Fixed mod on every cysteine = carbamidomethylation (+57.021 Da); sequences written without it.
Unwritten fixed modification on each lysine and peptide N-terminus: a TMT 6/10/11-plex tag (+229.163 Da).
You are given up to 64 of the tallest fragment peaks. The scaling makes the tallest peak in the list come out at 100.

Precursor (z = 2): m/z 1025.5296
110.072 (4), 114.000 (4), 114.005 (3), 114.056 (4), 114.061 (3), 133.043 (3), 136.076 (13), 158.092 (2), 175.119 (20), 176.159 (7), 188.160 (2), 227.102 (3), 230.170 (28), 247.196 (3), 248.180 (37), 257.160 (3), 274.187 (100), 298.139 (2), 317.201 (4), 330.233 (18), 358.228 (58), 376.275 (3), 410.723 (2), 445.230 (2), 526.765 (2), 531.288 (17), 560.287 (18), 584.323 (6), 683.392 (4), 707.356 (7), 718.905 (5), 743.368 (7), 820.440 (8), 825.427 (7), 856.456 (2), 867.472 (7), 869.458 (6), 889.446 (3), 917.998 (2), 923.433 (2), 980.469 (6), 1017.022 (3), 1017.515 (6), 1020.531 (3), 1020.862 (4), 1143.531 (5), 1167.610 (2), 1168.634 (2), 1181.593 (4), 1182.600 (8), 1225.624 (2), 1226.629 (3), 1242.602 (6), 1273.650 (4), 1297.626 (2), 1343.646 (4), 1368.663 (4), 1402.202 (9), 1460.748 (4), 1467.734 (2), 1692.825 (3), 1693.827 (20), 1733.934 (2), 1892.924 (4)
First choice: QPEVADLQDLTAYAMR, probability 90%
Chemical formula: C86[13C]4H145N22[15N]O29S
Monoisotopic mass: 2049.0404 Da
Explained intensity: 34%
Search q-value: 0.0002
Measured neutral mass: 2049.045 Da
Fragment matches:
| m/z | ion |
|---|---|
| 136.08 | immonium Y |
| 158.09 | y1-17 |
| 175.12 | y1 |
| 230.17 | whole tag |
| 330.23 | a1 |
| 358.23 | b1 |
| 584.32 | b3 |
| 683.39 | b4 |
| 825.43 | y7 |
| 869.46 | b6 |
| 923.43 | y8-17 |
| 1017.02 | parent-17^2+ |
| 1017.52 | parent-17^2+ iso1 |
| 1181.59 | y10 |
| 1225.62 | b9 |
| 1226.63 | b9 iso1 |
| 1692.83 | y15 |

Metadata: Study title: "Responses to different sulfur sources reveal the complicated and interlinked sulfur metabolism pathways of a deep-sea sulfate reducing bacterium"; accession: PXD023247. In terms of species, the sample is from Oceanidesulfovibrio marinus. Sample details: run type: fraction series; strain: CS1; material: cells. Proteolysis: trypsin. Spectra from Q Exactive Plus, fragmentation method HCD.